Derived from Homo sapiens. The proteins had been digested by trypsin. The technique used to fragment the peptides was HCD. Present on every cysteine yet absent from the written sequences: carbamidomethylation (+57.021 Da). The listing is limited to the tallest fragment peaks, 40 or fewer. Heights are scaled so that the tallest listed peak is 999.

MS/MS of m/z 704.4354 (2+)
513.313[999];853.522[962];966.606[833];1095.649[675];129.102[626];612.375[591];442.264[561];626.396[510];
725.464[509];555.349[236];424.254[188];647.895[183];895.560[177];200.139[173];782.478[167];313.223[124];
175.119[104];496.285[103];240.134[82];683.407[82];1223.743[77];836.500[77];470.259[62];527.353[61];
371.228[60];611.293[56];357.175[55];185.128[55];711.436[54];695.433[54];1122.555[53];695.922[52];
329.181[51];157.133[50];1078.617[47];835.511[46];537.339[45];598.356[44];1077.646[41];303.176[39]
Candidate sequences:
  IAKEIQVIPLQR (99%)
PTMs: none
Molecular formula: C64H114N18O17
Error: -3.3 ppm
Intensity explained: 89%
Backbone bonds with an ion: 10 of 11
Protein match: Inositol monophosphatase 1 (IMPA1, P29218)
Residues: 262-273
Precursor neutral mass: 1406.856 Da
Order not shown by the fragments: P9-L10
Fragment ions: 175.12: y1; 303.18: y2; 513.31: y4; 626.40: y5; 725.46: y6; 853.52: y7; 966.61: y8; 1095.65: y9; 1223.74: y10; 612.38: y10²⁺; 647.90: y11²⁺; 185.13: b2; 313.22: b3; 442.26: b4; 555.35: b5; 683.41: b6; 782.48: b7; 895.56: b8; 496.29: y4-NH3; 836.50: y7-NH3; 1077.65: y9-H2O; 1078.62: y9-NH3; 424.25: b4-H2O; 537.34: b5-H2O; 157.13: a2; 527.35: a5; 695.43: p-H2O²⁺; 695.92: p-NH3²⁺; 200.14: int AK; 329.18: int AKE; 371.23: int KEI; 470.26: int EIQV